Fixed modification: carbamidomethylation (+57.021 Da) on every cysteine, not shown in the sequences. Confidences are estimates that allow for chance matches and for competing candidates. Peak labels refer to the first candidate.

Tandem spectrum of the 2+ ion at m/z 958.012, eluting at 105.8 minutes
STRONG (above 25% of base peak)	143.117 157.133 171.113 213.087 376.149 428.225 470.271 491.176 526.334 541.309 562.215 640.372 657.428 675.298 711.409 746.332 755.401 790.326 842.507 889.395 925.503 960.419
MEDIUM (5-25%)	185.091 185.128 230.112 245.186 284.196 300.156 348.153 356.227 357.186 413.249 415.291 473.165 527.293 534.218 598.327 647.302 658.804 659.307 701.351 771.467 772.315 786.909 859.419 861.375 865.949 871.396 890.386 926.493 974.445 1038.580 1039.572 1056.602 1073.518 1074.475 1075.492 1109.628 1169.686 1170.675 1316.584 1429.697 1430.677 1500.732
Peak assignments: 245.186 y2 +II; 415.291 y4 +IG; 657.428 y5 +K[GG]; 771.467 y6 +N; 842.507 y7 +A; 1056.602 y9 +DV; 1169.686 y10 +L; 865.949 y15++; 185.128 b2 +LA; 675.298 b6; 746.332 b7 +A; 859.419 b8 +L; 974.445 b9 +D; 1073.518 b10 +V; 1500.732 b13 +ANK[GG]; 284.196 y3-H2O; 1039.572 y9-NH3; 157.133 a2; 647.302 a6; 300.156 internal DAL; 376.149 internal PDY; 413.249 internal K[GG]IG; 428.225 internal ANK[GG]; 470.271 internal NK[GG]I; 491.176 internal PDYD; 526.334 internal K[GG]IGI; 527.293 internal VANK[GG]; 541.309 internal ANK[GG]I; 562.215 internal PDYDA
Rank 1: LAPDYDALDVANK[GG]IGII
Probability correct: 99%
Also possible: none found
Modified residues: a diglycine remnant of ubiquitin on K13; Molecular formula: C86H139N21O28; Intensity explained: 48%; Bonds covered: 10 of 16; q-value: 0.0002; Source protein: Large ribosomal subunit protein uL23 (RPL23A, P62750); Location: 140-156; Neutral mass: 1914.009 Da

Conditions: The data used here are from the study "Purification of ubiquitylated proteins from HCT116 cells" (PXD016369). Sample from Homo sapiens. The sample: strain: HCT116; material: cells; health: colon carcinoma; treatment: untreated; dose: 0 M; time: 0 min; extract: di-Gly peptide enrichment of TUBE-captured ubiquitylated proteins. The protease here was trypsin. The data come from Q Exactive.